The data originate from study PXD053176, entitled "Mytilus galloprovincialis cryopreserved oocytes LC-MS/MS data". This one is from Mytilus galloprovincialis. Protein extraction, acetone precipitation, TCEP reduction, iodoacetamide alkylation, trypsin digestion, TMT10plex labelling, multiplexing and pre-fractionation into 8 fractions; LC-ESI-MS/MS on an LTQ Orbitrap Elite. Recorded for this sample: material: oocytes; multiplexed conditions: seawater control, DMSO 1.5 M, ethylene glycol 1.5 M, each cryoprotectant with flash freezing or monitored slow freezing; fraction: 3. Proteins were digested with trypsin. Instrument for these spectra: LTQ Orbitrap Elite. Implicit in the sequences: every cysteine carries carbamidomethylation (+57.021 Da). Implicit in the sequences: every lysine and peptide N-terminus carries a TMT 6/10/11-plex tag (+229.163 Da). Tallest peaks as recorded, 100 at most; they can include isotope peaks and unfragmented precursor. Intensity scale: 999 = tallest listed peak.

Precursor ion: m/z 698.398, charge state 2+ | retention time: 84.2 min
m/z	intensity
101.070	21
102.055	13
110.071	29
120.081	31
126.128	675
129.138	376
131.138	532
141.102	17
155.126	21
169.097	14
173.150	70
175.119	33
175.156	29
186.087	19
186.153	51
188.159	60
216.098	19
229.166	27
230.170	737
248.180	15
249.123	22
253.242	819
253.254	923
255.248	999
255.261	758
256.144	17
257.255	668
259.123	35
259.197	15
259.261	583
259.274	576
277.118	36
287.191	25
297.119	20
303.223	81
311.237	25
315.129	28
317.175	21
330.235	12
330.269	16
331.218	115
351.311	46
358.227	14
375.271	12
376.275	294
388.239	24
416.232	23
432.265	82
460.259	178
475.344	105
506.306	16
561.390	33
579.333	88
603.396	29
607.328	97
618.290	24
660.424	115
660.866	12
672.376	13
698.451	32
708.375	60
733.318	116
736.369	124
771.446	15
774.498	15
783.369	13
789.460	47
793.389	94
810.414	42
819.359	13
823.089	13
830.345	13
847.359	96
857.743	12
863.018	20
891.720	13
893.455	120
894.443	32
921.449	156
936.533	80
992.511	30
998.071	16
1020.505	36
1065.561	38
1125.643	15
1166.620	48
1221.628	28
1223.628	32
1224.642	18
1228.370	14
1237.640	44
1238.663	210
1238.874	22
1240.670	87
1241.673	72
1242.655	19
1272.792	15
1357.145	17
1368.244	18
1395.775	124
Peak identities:
imm Q: 101.070
imm E: 102.055
imm F: 120.081
reporter: 126.128
reporter: 129.138
reporter: 131.138
intact tag: 230.170
a_1: 303.223
b_1: 331.218
y_1: 376.275
a_2: 432.265
b_2: 460.259
y_2: 475.344
a_3: 579.333
y_3: 603.396
b_3: 607.328
y_4: 660.424
a_4: 708.375
b_4: 736.369
y_5-H2O: 771.446
y_5: 789.460
b_5: 793.389
a_6: 893.455
b_6: 921.449
y_6: 936.533
b_7: 1020.505
Likeliest peptide: TEFEGQVK (0.99)
Modifications: only the fixed ones | Elemental formula: C57[13C]8H104N12[15N]2O19 | Cleavages seen: 7 of 7 | Residues whose order the peaks leave open: none